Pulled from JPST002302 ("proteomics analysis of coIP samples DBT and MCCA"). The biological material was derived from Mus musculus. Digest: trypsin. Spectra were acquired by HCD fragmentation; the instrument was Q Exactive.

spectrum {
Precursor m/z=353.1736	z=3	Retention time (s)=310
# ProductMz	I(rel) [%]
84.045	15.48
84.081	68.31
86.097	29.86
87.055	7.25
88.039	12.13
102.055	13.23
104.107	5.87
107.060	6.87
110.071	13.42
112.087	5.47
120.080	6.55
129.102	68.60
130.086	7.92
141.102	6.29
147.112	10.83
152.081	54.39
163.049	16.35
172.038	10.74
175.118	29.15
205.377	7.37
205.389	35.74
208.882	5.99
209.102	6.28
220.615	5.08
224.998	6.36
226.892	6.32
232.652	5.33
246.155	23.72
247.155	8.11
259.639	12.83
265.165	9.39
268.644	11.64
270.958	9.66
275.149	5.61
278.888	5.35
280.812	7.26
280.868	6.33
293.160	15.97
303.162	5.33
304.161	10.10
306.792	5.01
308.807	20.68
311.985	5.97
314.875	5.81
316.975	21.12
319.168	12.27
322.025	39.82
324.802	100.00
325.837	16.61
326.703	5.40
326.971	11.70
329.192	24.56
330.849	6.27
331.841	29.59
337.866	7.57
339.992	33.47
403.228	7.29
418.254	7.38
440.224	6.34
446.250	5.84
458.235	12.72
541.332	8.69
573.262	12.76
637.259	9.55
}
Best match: [+42.0106]-HLKDEM[+15.9949]AR (tentative)
Peak annotations: 84.081 Imm-K-NH3 | 152.081 a1 | 86.097 Imm-L/I | 331.841 prec-CH4SO+++ | 175.118 y1 | 329.192 y3-CH4SO | 246.155 y2 | 293.160 b2 | 84.045 Imm-E-H2O | 110.071 Imm-H | 102.055 Imm-E | 259.639 b4-H2O++ | 573.262 y5-CH4SO | 458.235 y4-CH4SO | 88.039 Imm-D | 268.644 b4++ | 637.259 y5 | 265.165 a2 | 275.149 b2-H2O | 112.087 Imm-R-NH3